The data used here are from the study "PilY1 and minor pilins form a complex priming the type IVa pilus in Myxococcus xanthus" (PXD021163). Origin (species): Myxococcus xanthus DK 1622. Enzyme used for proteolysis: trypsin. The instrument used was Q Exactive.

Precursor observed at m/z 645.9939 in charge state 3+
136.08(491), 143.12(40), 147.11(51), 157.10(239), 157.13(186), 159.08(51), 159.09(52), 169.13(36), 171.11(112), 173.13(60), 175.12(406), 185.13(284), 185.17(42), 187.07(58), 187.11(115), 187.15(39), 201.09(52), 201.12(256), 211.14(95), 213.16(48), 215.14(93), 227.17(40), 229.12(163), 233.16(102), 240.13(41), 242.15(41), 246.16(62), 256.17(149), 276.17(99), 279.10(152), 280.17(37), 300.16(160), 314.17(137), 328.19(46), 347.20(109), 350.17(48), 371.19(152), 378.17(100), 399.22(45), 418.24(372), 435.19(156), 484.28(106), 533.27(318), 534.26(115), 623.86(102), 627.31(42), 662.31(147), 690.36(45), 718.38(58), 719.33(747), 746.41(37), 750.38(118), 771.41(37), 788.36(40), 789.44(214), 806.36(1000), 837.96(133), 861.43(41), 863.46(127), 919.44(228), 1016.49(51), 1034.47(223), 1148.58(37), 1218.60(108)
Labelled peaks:
* 175.12 = y1 +R
* 276.17 = y2 +T
* 347.20 = y3 +A
* 418.24 = y4 +A
* 533.27 = y5 +D
* 662.31 = y6 +E
* 719.33 = y7 +G
* 806.36 = y8 +S
* 919.44 = y9 +L
* 1034.47 = y10 +D
* 1218.60 = y12 +AL
* 157.10 = b2 +GV
* 435.19 = b4 +YD
* 718.38 = b7 +VLA
* 788.36 = y8-H2O
* 771.41 = b8-H2O
* 157.13 = int LA-CO
* 159.08 = int GE-CO
* 173.13 = int LS-CO
* 185.13 = int LA
* 185.17 = int VL-CO
* 187.07 = int GE
* 201.12 = int LS
* 213.16 = int VL
* 229.12 = int LD
* 256.17 = int LAA
* 279.10 = int YD
* 300.16 = int ALD
* 328.19 = int DVL
* 371.19 = int AALD
* 378.17 = int VYD
* 399.22 = int DVLA
* 136.08 = imm. Y
Possible identities:
  GVYDVLAALDLSGEDAATR	confident, 99%
Formula: C83H134N22O31
Share of listed intensity explained: 74%
Backbone bonds with an ion: 13 of 18
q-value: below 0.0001
Organism: Myxococcus xanthus
Precursor neutral mass: 1934.960 Da